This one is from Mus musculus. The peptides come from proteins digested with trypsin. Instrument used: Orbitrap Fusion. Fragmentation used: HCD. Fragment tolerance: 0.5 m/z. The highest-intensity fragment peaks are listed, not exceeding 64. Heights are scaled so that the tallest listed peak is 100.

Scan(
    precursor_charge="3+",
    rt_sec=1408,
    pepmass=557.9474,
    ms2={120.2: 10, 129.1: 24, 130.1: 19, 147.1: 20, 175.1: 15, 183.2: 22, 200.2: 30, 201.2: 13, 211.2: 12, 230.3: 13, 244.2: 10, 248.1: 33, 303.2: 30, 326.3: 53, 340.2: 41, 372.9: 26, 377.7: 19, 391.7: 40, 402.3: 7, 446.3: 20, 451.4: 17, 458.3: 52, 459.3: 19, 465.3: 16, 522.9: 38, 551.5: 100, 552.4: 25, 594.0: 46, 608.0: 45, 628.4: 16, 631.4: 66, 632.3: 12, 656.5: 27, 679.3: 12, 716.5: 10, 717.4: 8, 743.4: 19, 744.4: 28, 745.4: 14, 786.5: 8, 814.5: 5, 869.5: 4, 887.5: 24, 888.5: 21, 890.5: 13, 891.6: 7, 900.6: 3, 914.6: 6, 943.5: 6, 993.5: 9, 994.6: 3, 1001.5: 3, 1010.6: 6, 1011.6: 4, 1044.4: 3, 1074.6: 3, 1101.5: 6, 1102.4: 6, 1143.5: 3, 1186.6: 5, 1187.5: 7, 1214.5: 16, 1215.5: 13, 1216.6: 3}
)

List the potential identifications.
AANREHCFDGIPITK (prob. 0.99)

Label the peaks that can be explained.
147.1 (y1), 248.1 (y2), 458.3 (y4), 628.4 (y6), 743.4 (y7), 890.5 (y8), 993.5 (y9), 377.7 (y10^3), 679.3 (b6), 340.2 (b6^2), 391.7 (b7^2), 465.3 (b8^2), 1044.4 (b9), 522.9 (b9^2), 1101.5 (b10), 551.5 (b10^2), 1214.5 (b11), 608.0 (b11^2), 656.5 (b12^2), 129.1 (y1-H2O or b3^2), 120.2 (immonium F), 459.3 (y4 isotope), 891.6 (y8 isotope), 994.6 (y9 isotope), 1215.5 (b11 isotope)

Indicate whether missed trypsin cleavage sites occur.
missed=1; after R4.

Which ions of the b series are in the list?
b6, b7, b8, b9, b10, b11 and b12.

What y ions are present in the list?
y1, y2, y4, y6, y7, y8, y9 and y10.